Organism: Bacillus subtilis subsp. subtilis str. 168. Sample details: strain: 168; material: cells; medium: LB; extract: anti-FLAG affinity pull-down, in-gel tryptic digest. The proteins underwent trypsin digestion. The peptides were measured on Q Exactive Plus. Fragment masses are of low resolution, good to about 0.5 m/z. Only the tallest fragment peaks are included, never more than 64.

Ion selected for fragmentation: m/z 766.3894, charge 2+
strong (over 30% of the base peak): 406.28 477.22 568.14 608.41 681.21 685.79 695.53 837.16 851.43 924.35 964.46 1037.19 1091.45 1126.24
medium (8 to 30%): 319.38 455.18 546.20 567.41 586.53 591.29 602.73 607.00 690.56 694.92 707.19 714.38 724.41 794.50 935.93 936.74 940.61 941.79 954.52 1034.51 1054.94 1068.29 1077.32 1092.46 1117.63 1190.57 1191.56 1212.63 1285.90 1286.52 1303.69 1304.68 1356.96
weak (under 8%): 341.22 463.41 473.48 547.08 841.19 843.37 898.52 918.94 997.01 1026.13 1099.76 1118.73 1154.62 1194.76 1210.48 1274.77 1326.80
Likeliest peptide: [+27.9949]-LGANAILGVSMAC[+57.0215]AR (confidence 90%)
Modifications: formylation on the N-terminus and carbamidomethylation on C13 | Formula: C63H110N20O20S2 | Calculated monoisotopic mass: 1530.7647 Da | Bonds covered: 8 of 14 | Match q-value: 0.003 | Protein match: Enolase (eno, P37869) | Residues: 106-120 | Protein's organism: Bacillus subtilis | Neutral mass: 1530.764 Da | Order not fixed by the main ion series: L1-A5, V9-S10, A14-R15
What each peak is:
- 406.28: y3
- 695.53: y6 or y14^2
- 851.43: y8
- 681.21: b7
- 568.14: b6
- 964.46: y9
- 477.22: y4
- 608.41: y5
- 924.35: b10
- 455.18: b5
- 1077.32: y10
- 794.50: y7
- 591.29: y5-NH3
- 1286.52: b13